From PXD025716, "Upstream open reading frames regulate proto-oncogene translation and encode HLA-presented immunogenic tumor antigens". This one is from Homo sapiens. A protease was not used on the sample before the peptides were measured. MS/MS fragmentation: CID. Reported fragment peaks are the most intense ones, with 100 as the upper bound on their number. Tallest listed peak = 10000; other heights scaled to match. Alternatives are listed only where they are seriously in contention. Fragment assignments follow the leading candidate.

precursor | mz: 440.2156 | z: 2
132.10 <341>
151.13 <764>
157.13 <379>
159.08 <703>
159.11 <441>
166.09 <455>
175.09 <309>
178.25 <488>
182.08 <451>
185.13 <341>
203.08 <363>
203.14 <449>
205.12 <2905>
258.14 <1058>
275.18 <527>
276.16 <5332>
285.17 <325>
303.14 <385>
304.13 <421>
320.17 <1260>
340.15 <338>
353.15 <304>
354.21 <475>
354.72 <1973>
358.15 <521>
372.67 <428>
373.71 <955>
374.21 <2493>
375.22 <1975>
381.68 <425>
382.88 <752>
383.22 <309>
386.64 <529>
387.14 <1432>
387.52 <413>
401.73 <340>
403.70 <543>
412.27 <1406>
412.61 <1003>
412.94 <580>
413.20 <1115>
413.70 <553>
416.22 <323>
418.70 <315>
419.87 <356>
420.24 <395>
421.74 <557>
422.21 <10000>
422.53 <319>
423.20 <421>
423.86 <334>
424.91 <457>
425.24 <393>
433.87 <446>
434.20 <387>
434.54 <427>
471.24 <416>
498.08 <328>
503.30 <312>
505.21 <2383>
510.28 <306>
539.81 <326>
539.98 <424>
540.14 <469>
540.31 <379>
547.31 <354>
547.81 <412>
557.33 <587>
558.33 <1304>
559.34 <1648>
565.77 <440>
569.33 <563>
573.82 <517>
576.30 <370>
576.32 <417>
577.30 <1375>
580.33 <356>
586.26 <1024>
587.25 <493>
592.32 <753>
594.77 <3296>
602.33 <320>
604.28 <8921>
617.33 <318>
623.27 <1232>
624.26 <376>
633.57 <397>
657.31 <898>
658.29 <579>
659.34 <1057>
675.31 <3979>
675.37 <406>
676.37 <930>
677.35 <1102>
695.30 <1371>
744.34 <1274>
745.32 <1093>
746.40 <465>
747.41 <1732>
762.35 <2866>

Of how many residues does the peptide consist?
Length: 9 residues.

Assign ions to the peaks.
a_2 = 175.09; b_2 = 203.08; y_2 = 205.12; y_3-H2O = 258.14; y_3 = 276.16; b_3 = 304.13; y_4 = 375.22; b_5 = 505.21; y_6 = 576.30; b_6-H2O = 586.26; b_6-NH3 = 587.25; b_6 = 604.28; b_7-H2O = 657.31; y_7-H2O = 659.34; b_7 = 675.31; y_7 = 677.35; b_8-H2O = 744.34; b_8-NH3 = 745.32; b_8 = 762.35

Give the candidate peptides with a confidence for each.
AMTSNVASV
Assignment confidence: 99%